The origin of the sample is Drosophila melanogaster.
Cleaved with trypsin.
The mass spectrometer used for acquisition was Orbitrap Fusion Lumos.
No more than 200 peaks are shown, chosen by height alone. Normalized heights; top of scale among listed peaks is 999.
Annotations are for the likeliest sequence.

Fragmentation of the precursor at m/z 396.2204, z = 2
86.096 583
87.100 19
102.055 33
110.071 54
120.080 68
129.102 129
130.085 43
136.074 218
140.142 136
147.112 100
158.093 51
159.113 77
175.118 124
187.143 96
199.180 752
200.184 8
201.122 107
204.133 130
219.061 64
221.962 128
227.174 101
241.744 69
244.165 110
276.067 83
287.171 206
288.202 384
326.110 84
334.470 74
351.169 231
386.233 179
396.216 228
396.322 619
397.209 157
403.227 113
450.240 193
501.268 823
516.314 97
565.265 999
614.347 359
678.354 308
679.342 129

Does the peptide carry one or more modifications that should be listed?
Yes; oxidation on M5.

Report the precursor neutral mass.
Neutral mass: 790.426 Da; formula: (m/z − 1.00728) × 2.

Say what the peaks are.
147.112,y1
204.133,y2
351.169,y3
450.240,y4
565.265,y5
678.354,y6
227.174,b2
129.102,y1-H2O
130.085,y1-NH3
287.171,y3-CH4SO
501.268,y5-CH4SO
614.347,y6-CH4SO
199.180,a2
86.096,imm(L/I)
87.100,imm(L/I) M+1
200.184,a2 M+1

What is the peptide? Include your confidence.
LLDVM[Oxidation]GK (very high)

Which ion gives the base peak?
The m/z 565.265 peak is y5, meaning the last 5 residues (DVMGK), charge 1+.

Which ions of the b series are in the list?
b2.